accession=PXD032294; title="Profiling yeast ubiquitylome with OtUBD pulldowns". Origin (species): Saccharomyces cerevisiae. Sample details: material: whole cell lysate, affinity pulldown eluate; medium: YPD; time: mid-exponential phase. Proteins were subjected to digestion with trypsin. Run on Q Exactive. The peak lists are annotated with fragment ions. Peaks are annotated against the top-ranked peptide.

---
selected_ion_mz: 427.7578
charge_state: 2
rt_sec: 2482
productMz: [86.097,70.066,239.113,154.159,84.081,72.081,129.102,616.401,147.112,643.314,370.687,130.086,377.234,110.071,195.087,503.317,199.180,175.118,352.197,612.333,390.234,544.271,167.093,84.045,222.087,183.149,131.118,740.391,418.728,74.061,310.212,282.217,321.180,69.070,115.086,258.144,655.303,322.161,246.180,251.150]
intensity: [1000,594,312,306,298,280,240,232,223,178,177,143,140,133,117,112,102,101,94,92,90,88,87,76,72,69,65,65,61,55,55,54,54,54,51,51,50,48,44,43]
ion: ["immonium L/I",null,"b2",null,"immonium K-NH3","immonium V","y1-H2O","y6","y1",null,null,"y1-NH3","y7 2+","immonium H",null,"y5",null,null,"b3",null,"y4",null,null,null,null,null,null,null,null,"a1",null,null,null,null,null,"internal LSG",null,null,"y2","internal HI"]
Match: THILSGVK
Estimated probability: 0.99
Modified residues: none; Formula: C38H67N11O11; Calculated monoisotopic mass: 853.5022 Da; Precursor mass error: -1.3 ppm; Bond coverage: 6 of 7; From protein: Phospholipid-transporting ATPase DNF2 (DNF2, Q12675); Residues the ladder does not order: S5-G6